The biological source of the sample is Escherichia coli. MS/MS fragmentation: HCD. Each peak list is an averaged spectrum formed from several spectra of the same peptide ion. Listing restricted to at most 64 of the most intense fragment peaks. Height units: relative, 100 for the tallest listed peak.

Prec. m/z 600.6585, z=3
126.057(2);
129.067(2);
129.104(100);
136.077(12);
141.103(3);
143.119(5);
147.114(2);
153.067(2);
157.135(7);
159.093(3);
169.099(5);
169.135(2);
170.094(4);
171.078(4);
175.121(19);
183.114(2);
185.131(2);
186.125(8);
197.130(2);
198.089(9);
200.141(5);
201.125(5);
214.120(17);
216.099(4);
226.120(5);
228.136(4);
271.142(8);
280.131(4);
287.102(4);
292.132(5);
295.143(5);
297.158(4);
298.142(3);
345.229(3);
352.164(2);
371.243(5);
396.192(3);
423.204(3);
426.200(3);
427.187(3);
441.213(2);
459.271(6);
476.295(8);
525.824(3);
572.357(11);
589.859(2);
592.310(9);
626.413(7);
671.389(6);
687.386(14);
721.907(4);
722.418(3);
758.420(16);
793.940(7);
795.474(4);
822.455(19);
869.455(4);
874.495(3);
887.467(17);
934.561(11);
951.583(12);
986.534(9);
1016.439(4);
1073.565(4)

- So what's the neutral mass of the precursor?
  It is 1798.954 Da, since (m/z − 1.00728) × 3 gives that value.

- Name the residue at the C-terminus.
  Residue: arginine (R).

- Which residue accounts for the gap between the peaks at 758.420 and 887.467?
  The gap amounts to 129.047; the matching residue is glutamate (E) at residue mass 129.043.

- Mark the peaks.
  175.121 y1 +R | 345.229 y3 +GL | 459.271 y4 +N | 572.357 y5 +I | 687.386 y6 +D | 758.420 y7 +A | 887.467 y8 +E | 986.534 y9 +V | 1073.565 y10 +S | 869.455 y8-H2O | 592.310 y11-H2O(2+) | 201.125 a2 | 371.243 int TLR

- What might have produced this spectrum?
  EVTLRQSVEADINGLR (very strong)

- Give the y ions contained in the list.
  y1, y3, y4, y5, y6, y7, y8, y9 and y10.

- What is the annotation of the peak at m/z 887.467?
  The ion observed at m/z 887.467 is y8. It represents the last 8 residues (EADINGLR), charge 1+.